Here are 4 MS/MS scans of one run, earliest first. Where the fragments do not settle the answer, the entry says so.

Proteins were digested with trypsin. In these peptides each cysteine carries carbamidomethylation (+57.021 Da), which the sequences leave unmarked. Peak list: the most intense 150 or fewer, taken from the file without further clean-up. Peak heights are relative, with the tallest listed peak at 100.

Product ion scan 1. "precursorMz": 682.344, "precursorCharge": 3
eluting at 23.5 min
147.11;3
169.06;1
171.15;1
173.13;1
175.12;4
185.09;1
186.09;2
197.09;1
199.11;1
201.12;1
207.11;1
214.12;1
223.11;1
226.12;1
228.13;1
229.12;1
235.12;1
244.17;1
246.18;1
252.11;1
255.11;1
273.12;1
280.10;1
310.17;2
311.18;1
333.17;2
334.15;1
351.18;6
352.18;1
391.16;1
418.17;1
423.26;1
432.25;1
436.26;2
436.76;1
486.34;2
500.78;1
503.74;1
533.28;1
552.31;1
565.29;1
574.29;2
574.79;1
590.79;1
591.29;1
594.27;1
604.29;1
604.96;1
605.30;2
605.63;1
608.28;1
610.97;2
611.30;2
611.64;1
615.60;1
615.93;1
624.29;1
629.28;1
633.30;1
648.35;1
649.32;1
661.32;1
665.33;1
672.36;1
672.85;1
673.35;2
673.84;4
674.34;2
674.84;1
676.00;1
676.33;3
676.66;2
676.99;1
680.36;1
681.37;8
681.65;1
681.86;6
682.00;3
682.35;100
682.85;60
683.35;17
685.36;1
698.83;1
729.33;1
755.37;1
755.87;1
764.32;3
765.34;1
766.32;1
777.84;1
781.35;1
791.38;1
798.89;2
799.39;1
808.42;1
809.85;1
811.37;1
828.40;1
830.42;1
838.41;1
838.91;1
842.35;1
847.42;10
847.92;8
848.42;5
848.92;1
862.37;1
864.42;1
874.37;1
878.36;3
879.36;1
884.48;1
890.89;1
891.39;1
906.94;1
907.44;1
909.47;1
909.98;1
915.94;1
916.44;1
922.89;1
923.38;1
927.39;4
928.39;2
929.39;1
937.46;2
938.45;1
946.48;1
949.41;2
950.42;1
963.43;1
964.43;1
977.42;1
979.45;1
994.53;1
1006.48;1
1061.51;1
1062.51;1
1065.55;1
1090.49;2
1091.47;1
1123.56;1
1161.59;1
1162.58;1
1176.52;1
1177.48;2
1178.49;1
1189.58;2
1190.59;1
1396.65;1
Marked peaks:
mz,ion
147.11,y1 +K
310.17,y2 +Y
423.26,y3 +L
552.31,y4 +E
680.36,y5 +Q
808.42,y6 +Q
937.46,y7 +E
1065.55,y8 +K
533.28,y8 2+
590.79,y9 2+ +D
1396.65,y11 +SE
698.83,y11 2+
755.37,y12 2+ +I
798.89,y13 2+ +S
847.42,y14 2+ +P
915.94,y15 2+ +H
610.97,y15 3+
214.12,b2 +VN
351.18,b3 +H
648.35,b6 +PSI
864.42,b8 +SE
979.45,b9 +D
811.37,b14 2+
791.38,y6-NH3
838.41,y14-H2O 2+
838.91,y14-NH3 2+
906.94,y15-H2O 2+
197.09,b2-NH3
333.17,b3-H2O
334.15,b3-NH3
676.00,precursor-H2O 3+
676.33,precursor-NH3 3+
682.00,precursor 3+
629.28,int(PSISED)
311.18,y2 isotope
352.18,b3 isotope
591.29,y9 2+ isotope
611.30,y15 3+ isotope
611.64,y15 3+ 2nd isotope
676.66,precursor-NH3 3+ isotope
676.99,precursor-NH3 3+ 2nd isotope
681.37,y5 isotope
755.87,y12 2+ isotope
799.39,y13 2+ isotope
847.92,y14 2+ isotope
848.42,y14 2+ 2nd isotope
848.92,y14 2+ 3rd isotope
907.44,y15-H2O 2+ isotope
916.44,y15 2+ isotope
Top hit: VNHPSISEDKEQQELYK isolated at M+1 [confident, 99%]

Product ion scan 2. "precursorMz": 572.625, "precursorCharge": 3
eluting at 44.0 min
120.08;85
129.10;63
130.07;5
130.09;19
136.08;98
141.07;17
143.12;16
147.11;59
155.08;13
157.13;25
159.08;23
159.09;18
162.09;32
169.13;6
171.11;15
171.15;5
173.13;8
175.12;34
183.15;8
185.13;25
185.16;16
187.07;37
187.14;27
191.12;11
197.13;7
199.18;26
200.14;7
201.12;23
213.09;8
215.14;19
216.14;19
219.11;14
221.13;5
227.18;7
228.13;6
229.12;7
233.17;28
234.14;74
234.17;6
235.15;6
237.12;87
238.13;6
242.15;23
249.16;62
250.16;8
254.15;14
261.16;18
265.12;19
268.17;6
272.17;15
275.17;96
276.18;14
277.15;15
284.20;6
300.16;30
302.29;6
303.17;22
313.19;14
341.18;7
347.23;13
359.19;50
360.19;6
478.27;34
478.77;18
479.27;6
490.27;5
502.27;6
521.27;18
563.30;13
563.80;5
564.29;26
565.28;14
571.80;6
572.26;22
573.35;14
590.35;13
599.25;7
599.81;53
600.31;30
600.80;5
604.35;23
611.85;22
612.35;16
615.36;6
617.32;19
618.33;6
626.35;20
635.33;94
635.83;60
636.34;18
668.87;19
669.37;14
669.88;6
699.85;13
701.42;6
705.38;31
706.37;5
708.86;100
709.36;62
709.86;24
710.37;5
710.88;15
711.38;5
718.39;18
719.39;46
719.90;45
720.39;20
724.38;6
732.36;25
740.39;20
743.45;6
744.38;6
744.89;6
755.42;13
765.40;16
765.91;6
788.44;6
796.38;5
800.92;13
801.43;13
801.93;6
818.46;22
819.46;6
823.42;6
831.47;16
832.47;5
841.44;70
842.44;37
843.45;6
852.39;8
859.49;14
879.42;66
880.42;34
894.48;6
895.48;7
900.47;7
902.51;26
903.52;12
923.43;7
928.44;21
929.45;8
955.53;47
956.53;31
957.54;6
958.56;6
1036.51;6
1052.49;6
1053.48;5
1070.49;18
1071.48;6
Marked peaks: none made
Top hit: no confident match

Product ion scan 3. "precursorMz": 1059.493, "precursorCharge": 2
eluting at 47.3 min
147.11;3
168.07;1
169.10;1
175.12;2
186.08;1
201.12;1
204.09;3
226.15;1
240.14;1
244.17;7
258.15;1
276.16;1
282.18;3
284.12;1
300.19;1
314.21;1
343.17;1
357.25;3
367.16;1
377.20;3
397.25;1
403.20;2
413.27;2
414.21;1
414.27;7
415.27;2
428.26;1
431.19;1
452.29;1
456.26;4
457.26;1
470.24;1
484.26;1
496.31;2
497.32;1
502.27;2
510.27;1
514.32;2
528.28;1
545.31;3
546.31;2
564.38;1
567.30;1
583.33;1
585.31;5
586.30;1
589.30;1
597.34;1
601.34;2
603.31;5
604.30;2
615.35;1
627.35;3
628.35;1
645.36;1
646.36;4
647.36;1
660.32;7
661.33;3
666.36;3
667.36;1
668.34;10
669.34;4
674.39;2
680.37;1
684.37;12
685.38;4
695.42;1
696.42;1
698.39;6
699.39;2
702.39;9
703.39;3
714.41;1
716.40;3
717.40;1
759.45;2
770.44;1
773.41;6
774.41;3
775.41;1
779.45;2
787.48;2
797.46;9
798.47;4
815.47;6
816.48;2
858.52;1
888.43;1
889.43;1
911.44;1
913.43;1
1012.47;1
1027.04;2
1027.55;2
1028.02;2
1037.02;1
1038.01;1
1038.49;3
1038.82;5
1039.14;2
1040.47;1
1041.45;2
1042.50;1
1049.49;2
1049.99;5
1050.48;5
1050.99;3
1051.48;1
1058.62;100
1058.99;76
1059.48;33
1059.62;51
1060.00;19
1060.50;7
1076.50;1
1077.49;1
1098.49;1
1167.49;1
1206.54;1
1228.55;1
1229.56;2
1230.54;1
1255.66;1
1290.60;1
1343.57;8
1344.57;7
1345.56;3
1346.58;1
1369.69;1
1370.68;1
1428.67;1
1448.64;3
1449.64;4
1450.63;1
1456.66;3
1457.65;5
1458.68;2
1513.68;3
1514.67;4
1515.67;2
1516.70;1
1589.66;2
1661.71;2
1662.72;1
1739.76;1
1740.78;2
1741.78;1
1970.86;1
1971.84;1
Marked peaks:
mz,ion
147.11,y1 +K
276.16,y2 +E
377.20,y3 +T
660.32,y6 +GPE
773.41,y7 +I
888.43,y8 +D
1076.50,y10 +GM
1448.64,y13 +GWE
343.17,b3 +RGE
456.26,b4 +I
668.34,b6 +PD
911.44,b8 +GW
1040.47,b9 +E
1228.55,b11 +GM
1343.57,b12 +D
1456.66,b13 +I
1513.68,b14 +G
1739.76,b16 +PE
258.15,y2-H2O
428.26,a4
1049.49,precursor-H2O 2+
1049.99,precursor-NH3 2+
284.12,int(GPE)
457.26,b4 isotope
661.33,y6 isotope
669.34,b6 isotope
774.41,y7 isotope
889.43,y8 isotope
1050.48,precursor-NH3 2+ isotope
1050.99,precursor-NH3 2+ 2nd isotope
1051.48,precursor-NH3 2+ 3rd isotope
1077.49,y10 isotope
1229.56,b11 isotope
1344.57,b12 isotope
1449.64,y13 isotope
1457.65,b13 isotope
1514.67,b14 isotope
1515.67,b14 2nd isotope
1740.78,b16 isotope
1741.78,b16 2nd isotope
Top hit: RGEIPDGWEGMDIGPETEK isolated at M+2 [confident, 99%]

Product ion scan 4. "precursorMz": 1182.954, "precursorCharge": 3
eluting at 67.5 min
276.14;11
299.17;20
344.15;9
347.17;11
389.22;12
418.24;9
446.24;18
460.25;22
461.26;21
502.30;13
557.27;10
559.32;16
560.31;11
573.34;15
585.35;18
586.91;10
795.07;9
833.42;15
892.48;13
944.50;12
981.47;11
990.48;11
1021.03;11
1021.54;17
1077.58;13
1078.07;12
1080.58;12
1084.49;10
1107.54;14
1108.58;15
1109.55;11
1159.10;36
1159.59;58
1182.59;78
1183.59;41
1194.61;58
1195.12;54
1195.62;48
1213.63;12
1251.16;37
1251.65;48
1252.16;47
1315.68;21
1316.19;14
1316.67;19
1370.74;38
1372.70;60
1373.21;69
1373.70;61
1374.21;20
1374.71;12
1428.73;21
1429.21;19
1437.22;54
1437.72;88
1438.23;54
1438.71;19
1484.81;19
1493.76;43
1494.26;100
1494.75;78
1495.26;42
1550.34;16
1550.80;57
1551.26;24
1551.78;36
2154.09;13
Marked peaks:
mz,ion
461.26,y5
1484.81,y14
892.48,y17 2+ +AVE
1021.03,y19 2+ +QE
1077.58,y20 2+ +I
1159.10,y21 2+ +Y
1194.61,y22 2+ +A
1251.16,y23 2+ +I
1315.68,y24 2+ +E
1372.70,y25 2+ +N
1437.22,y26 2+ +E
1493.76,y27 2+ +L
299.17,b4
446.24,b5 +F
559.32,b6 +L
1159.59,y21 2+ isotope
1195.12,y22 2+ isotope
1195.62,y22 2+ 2nd isotope
1251.65,y23 2+ isotope
1252.16,y23 2+ 2nd isotope
1316.19,y24 2+ isotope
1437.72,y26 2+ isotope
1438.23,y26 2+ 2nd isotope
1494.26,y27 2+ isotope
1494.75,y27 2+ 2nd isotope
1495.26,y27 2+ 3rd isotope
Top hit: AVAGFLLENEIAYIQEAVENPERPFVAILGGSK isolated at M+2 [leaning, 80%]; else AVAGFLLEN(+0.98)EIAYIQEAVENPERPFVAILGGSK isolated at M+1 [doubtful, 10%]